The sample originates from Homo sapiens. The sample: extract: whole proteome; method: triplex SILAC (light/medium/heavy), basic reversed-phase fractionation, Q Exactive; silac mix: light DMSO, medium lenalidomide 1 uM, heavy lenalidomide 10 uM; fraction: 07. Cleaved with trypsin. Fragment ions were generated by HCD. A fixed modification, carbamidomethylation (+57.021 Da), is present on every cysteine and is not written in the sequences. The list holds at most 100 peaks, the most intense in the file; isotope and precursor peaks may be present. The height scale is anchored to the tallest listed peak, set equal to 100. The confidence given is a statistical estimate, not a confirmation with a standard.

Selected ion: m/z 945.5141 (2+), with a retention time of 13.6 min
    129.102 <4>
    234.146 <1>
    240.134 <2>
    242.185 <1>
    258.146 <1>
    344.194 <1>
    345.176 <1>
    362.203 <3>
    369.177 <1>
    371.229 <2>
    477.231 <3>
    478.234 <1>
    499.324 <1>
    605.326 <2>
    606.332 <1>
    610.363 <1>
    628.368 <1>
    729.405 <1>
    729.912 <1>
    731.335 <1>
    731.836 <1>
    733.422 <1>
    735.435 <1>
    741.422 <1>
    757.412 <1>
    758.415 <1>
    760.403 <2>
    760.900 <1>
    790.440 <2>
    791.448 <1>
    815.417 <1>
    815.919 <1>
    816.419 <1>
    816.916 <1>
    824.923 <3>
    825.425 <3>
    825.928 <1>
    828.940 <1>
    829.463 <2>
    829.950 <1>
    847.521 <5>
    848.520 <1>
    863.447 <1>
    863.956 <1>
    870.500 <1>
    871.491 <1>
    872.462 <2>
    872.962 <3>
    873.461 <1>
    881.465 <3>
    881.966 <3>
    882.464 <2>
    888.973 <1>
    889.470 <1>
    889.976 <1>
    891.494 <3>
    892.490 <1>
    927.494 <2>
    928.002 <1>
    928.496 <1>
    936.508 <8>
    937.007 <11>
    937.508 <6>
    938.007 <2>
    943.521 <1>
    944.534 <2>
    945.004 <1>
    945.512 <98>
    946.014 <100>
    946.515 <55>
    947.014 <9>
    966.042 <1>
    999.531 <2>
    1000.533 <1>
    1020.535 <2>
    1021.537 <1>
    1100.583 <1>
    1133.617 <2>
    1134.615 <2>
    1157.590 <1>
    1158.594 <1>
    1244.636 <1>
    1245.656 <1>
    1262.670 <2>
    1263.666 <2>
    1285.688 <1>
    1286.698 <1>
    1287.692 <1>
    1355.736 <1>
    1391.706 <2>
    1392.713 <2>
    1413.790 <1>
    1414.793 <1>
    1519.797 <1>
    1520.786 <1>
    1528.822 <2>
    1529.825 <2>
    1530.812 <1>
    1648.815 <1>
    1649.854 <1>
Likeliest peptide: LKEKEELETGKKDQSK
Confidence: 99%
Lower-ranked matches: none found
Modifications: none; Calculated monoisotopic mass: 1889.0106 Da; From protein: Eukaryotic translation initiation factor 5B (EIF5B, O60841); Residues: 253-268
Annotation:
- 129.102: y1-18
- 234.146: y2
- 240.134: int KE-18
- 242.185: b2
- 258.146: int KE
- 344.194: y3-18
- 345.176: y3-17
- 362.203: y3
- 371.229: b3
- 477.231: y4
- 478.234: y4 M+1
- 499.324: b4
- 605.326: y5
- 606.332: y5 M+1
- 610.363: b5-18
- 628.368: b5
- 733.422: y6
- 757.412: b6
- 758.415: b6 M+1
- 760.403: y13(2+)
- 760.900: y13(2+) M+1
- 790.440: y7
- 791.448: y7 M+1
- 815.919: y14-18(2+)
- 816.419: y14-18(2+) M+1
- 816.916: y14-18(2+) M+2
- 824.923: y14(2+)
- 825.425: y14(2+) M+1
- 825.928: y14(2+) M+2
- 828.940: b14(2+)
- 863.447: b15-18(2+)
- 863.956: b15-17(2+)
- 870.500: b7
- 872.462: b15(2+)
- 872.962: b15(2+) M+1
- 873.461: b15(2+) M+2
- 888.973: y15(2+)
- 889.470: y15(2+) M+1
- 889.976: y15(2+) M+2
- 891.494: y8
- 892.490: y8 M+1
- 936.508: prec-18(2+)
- 937.007: prec-17(2+)
- 937.508: prec-17(2+) M+1
- 938.007: prec-17(2+) M+2
- 945.512: prec(2+)
- 946.014: prec(2+) M+1
- 946.515: prec(2+) M+2
- 947.014: prec(2+) M+3
- 999.531: b8
- 1000.533: b8 M+1
- 1020.535: y9
- 1021.537: y9 M+1
- 1100.583: b9
- 1133.617: y10
- 1134.615: y10 M+1
- 1244.636: y11-18
- 1262.670: y11
- 1263.666: y11 M+1
- 1285.688: b11
- 1286.698: b11 M+1
- 1391.706: y12
- 1392.713: y12 M+1
- 1413.790: b12
- 1414.793: b12 M+1
- 1519.797: y13
- 1528.822: b13
- 1529.825: b13 M+1